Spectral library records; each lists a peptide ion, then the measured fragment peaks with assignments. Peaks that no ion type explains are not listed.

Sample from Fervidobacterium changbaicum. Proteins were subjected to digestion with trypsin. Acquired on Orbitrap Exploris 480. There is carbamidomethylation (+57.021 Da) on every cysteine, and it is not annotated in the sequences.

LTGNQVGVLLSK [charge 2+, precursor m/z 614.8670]
(129.102 50) <y1-H2O>
(130.087 14) <y1-NH3>
(147.113 35) <y1>
(187.144 100) <a2>
(197.128 21) <b2-H2O>
(215.139 84) <b2>
(216.136 11) <y2-H2O>
(234.145 82) <y2>
(254.150 26) <b3-H2O>
(255.110 10) <internal TGN-H2O>
(270.181 21) <internal GVL>
(273.120 19) <internal TGN>
(300.128 18) <internal GNQ>
(347.230 40) <y3>
(368.193 9) <b4-H2O>
(369.182 8) <b4-NH3>
(383.266 11) <internal GVLL>
(386.203 15) <b4>
(401.177 13) <internal TGNQ>
(460.312 56) <y4>
(559.382 10) <y5>
(595.319 8) <b6-H2O>
(715.471 76) <y7>
(752.387 11) <b8-NH3>
(769.423 8) <b8>
(826.501 20) <y8-NH3>
(957.578 14) <y9>
(997.568 17) <y10-NH3>
(1014.594 92) <y10>
(1115.643 26) <y11>
How sure: confident

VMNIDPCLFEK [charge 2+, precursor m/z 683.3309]
(120.081 9) <imm. F>
(129.102 13) <y1-H2O>
(130.086 3) <y1-NH3>
(133.043 4) <imm. C(cam)>
(147.112 6) <y1>
(200.139 24) <internal NI-CO>
(203.121 73) <a2>
(228.134 11) <internal NI>
(230.095 2) <internal PC-CO>
(231.116 27) <b2>
(246.090 20) <internal MN>
(258.091 12) <internal PC>
(258.144 4) <y2-H2O>
(276.156 5) <y2>
(277.118 2) <internal FE>
(343.162 7) <internal NID>
(345.159 26) <b3>
(371.174 12) <internal PCL>
(373.116 6) <internal DPC>
(397.200 3) <y6^2+>
(423.226 11) <y3>
(474.200 3) <internal MNID>
(486.198 4) <internal IDPC>
(518.240 8) <internal PCLF>
(536.306 7) <y4>
(793.389 100) <y6>
(890.409 2) <y7-H2O>
(908.414 30) <y7>
(1021.499 10) <y8>
(1118.508 5) <y9-NH3>
(1135.542 25) <y9>
(1266.580 3) <y10>
(1267.584 3) <y10 isotope>
How sure: confident

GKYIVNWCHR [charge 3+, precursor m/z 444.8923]
(133.042 12) <imm. C(cam)>
(136.075 100) <imm. Y>
(159.091 54) <imm. W>
(169.096 13) <b2-NH3>
(175.119 54) <y1>
(186.124 36) <b2>
(272.172 61) <b5-H2O^2+>
(312.178 17) <y2>
(331.174 10) <b3-H2O>
(349.187 9) <b3>
(436.205 10) <y6^2+>
(462.266 8) <b4>
(472.206 35) <y3>
(658.283 32) <y4>
(772.329 55) <y5>
(854.378 14) <y6-NH3>
(871.394 52) <y6>
How sure: confident